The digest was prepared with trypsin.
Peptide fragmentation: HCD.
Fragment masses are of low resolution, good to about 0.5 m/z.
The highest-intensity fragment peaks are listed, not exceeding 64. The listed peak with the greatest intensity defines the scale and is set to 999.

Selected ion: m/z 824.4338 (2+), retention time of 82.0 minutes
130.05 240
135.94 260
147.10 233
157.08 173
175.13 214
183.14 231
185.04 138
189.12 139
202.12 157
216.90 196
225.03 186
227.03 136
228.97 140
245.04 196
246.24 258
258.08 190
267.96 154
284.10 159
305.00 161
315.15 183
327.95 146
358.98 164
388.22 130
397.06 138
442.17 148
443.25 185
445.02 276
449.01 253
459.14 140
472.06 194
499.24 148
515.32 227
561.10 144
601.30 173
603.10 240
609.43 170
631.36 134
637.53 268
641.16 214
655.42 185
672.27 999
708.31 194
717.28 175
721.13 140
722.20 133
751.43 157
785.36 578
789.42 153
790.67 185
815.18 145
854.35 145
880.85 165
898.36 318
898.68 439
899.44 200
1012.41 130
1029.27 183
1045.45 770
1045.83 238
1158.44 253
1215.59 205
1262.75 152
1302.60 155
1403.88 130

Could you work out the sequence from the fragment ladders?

Neutral precursor mass: 1646.853 Da, from m/z 824.4338 at charge 2+.

Starting from water plus a proton (19.018), the y series reads from the C-terminus:
y1 175.13: +156.11 = R
y2 246.24: +71.11 = A
y(n) 672.27: +426.03 = a gap, not read here
y(n) 785.36: +113.09 = L/I
y(n) 898.68: +113.32 = L/I
y(n) 1045.45: +146.77 = F
y(n) 1158.44: +112.99 = L/I
y(n) 1215.59: +57.15 = G
y(n) 1302.60: +87.01 = S
y(n) 1403.88: +101.28 = T
The last y ion falls 243.98 short of MH+, which corresponds to maybe D + E, or F + P, or L/I + M, or M(+15.99) + P; order not shown

b ladder, read from the N-terminal end, beginning with a proton (1.007):
b2 245.04: +244.03 = maybe D + E, or F + P, or L/I + M, or M(+15.99) + P; order not shown
b(n) 603.10: +358.06 = a gap, not read here

These steps get as far as {244.03}TSGLFLL{426.03}AR, leaving the gaps open. Any L could be I.

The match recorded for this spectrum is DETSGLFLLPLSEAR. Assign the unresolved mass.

244.03: DE, 244.070 by calculation
426.03: PLSE, 426.211 by calculation
Calculated mass 1646.852 Da; observed 1646.853 Da.

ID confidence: 0.99
Assignments: y6 672.27; y9 1045.45; y7 785.36; y8 898.68; y4-NH3 445.02; y2 246.24; y10 1158.44; b6 603.10; y1 175.13; y11 1215.59; a2 216.90; b2 245.04; b5-H2O 472.06; y1-H2O 157.08; y12 1302.60; b3-H2O 327.95; parent-H2O²⁺ 815.18; y2-NH3 228.97; b2-H2O 227.03; y13 1403.88